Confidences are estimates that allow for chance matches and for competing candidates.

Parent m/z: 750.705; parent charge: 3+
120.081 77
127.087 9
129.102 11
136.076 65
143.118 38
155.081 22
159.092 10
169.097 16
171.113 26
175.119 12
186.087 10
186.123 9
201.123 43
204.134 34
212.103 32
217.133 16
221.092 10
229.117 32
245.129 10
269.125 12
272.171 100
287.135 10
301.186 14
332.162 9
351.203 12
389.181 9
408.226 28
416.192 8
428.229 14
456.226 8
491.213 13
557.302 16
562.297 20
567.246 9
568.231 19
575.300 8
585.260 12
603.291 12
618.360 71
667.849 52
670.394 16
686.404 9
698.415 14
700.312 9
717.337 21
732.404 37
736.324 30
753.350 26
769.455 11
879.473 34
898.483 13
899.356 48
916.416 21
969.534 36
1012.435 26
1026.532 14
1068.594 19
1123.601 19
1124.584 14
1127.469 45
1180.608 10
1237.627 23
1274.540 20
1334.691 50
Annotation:
- 120.081: immonium F
- 127.087: internal PG-CO
- 129.102: y1-H2O
- 136.076: immonium Y
- 143.118: a2
- 155.081: internal PG
- 169.097: internal PA
- 171.113: b2
- 186.123: y2-H2O
- 204.134: y2
- 212.103: internal NP
- 217.133: internal PF-CO
- 245.129: internal PF
- 269.125: internal GNP
- 332.162: internal PAY
- 351.203: y3
- 389.181: internal AYPG
- 408.226: y4
- 456.226: internal PGGPF
- 562.297: y10(2+)
- 567.246: b7-H2O
- 568.231: b7-NH3
- 585.260: b7
- 603.291: internal PFFNP
- 618.360: y6
- 667.849: y13(2+)
- 732.404: y7
- 736.324: b9-NH3
- 753.350: b9
- 879.473: y8
- 916.416: b10
- 1026.532: y9
- 1123.601: y10
- 1180.608: y11
- 1237.627: y12
- 1334.691: y13
Candidate sequences:
* GLAGS(+27.99)GNPAYPGGPFFNPLGFGK	favoured
Precursor neutral mass: 2249.093 Da

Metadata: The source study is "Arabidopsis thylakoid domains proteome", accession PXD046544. Species sampled: Arabidopsis thaliana. The sample: strain: Col-0; genotype: wild type; material: thylakoid grana fraction. Proteins were digested with trypsin. Tandem mass spectra were obtained on Q Exactive by means of HCD fragmentation.